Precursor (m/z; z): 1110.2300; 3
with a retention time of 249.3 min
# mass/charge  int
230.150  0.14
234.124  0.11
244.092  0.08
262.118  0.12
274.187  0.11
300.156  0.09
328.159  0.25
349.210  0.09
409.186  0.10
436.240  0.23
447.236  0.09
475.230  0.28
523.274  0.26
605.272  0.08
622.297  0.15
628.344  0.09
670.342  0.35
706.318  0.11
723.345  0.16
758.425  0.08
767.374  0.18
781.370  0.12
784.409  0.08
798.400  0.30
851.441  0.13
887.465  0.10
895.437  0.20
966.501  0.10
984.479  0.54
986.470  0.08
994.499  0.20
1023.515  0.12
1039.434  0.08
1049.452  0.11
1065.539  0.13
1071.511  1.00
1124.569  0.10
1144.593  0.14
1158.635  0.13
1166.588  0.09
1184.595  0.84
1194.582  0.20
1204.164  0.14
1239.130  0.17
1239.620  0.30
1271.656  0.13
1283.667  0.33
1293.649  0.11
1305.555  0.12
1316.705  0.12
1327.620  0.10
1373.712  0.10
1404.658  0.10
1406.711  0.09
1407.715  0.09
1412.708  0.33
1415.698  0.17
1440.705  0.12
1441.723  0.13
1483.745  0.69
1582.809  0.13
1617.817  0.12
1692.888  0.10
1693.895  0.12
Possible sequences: {"NVNFFTKPPIGTWDQVAEVLSWQFSSTTK at M+1": 0.85}
Mods: none; Elemental formula: C155H227N37O45; Matched intensity: 66%; Backbone bonds with an ion: 20 of 28; Source protein: Signal transducer and activator of transcription 3 (STAT3, P40763); Observed mass: 3327.668 Da (M+1 peak)
Assignments:
y(2)-H2O	230.150
int(NF-CO)	234.124
int(DQ)	244.092
int(NF)	262.118
int(VAE)	300.156
b(3)	328.159
y(3)	349.210
int(NFF)	409.186
y(4)	436.240
a(4)	447.236
b(4)	475.230
y(5)	523.274
b(5)-NH3	605.272
b(5)	622.297
y(6)	670.342
b(6)-NH3	706.318
b(6)	723.345
y(7)-NH3	781.370
y(7)	798.400
b(7)	851.441
y(8)	984.479
y(9)	1071.511
b(10)	1158.635
y(10)-H2O	1166.588
y(10)	1184.595
y(22) 2+	1239.130
y(11)	1283.667
b(12)	1316.705
y(12)	1412.708
y(13)	1483.745
y(14)	1582.809
b(14)	1617.817

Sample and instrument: The sample under study is from Homo sapiens. Recorded for this sample: strain: OVISE; material: cultured cells; genotype: ARID1A mutant with tet-inducible wild-type ARID1A; treatment: doxycycline (ARID1A induction); dose: 1 µg/ml; time: 96 h; medium: RPMI 1640 with 10% fetal calf serum. Proteolytic enzyme: trypsin. MS/MS fragmentation: HCD.